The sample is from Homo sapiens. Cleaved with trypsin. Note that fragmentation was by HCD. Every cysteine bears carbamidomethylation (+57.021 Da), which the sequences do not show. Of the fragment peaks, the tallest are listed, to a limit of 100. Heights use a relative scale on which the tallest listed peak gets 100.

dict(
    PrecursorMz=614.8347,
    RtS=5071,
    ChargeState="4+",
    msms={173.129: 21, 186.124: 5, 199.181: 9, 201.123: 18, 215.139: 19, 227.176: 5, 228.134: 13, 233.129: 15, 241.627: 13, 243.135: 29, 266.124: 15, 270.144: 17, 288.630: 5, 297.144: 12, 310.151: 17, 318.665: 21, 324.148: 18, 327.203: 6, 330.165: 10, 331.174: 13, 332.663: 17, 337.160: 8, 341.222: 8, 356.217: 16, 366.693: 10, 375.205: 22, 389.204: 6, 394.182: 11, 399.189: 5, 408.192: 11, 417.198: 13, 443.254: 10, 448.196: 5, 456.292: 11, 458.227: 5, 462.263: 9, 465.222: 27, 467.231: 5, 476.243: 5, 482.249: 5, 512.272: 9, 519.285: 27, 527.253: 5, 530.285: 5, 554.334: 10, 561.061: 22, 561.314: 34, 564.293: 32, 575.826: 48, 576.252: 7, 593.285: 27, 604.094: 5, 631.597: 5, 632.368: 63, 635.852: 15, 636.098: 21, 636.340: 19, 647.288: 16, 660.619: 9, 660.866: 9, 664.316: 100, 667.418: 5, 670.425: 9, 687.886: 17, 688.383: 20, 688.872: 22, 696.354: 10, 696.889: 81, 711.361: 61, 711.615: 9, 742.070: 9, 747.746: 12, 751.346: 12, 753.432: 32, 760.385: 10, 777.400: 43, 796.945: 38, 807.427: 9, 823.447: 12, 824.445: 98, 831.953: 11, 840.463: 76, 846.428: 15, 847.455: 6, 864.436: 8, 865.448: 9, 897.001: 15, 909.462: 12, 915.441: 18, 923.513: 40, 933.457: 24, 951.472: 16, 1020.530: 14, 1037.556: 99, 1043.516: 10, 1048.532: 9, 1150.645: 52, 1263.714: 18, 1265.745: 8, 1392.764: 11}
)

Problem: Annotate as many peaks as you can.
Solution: b6 at 664.316, y8 at 1037.556, y6 at 824.445, y11^2+ at 696.889, y14^2+ at 840.463, y10^2+ at 632.368, y5 at 711.361, y9 at 1150.645, y9^2+ at 575.826, b7 at 777.400, y7 at 923.513, y13^2+ at 796.945, y4 at 564.293, y12^2+ at 753.432, LE internal at 243.135, b5 at 593.285, b4 at 465.222, y8^2+ at 519.285, b9-H2O at 933.457, LS-CO internal at 173.129, y11-NH3^2+ at 688.383, LE-CO internal at 215.139, y10 at 1263.714, LS internal at 201.123, b6-NH3^2+ at 324.148, b6^2+ at 332.663, y11-H2O^2+ at 687.886, b6-NH3 at 647.288, b9 at 951.472, LEL internal at 356.217, QH internal at 266.124, b8-H2O at 846.428, y15^2+ at 897.001, y8-NH3 at 1020.530, SSLE internal at 417.198, LN internal at 228.134, b5^2+ at 297.144, y14-NH3^2+ at 831.953, QHQ internal at 394.182, y3 at 408.192, y11 at 1392.764, SLE internal at 330.165, SLEL internal at 443.254, y7^2+ at 462.263, y6-NH3 at 807.427, LL-CO internal at 199.181, b8 at 864.436, LLN internal at 341.222, b3 at 337.160, b5-NH3 at 576.252, LNV internal at 327.203, b7^2+ at 389.204, LL internal at 227.176, b9^2+ at 476.243, b4-NH3 at 448.196, b5-NH3^2+ at 288.630, b9-H2O^2+ at 467.231

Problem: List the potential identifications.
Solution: AQHQQALSSLELLNVLFRTCK
Estimated confidence: 99%

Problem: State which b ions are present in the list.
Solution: b3, b4, b5, b6, b7, b8 and b9.

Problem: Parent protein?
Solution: Myb-binding protein 1A (MYBBP1A, Q9BQG0), residues 1077 to 1097.

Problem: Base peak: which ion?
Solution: It is b6 at m/z 664.316: the first 6 residues (AQHQQA), charge 1+.

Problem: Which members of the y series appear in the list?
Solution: y3, y4, y5, y6, y7, y8, y9, y10, y11, y12, y13, y14 and y15.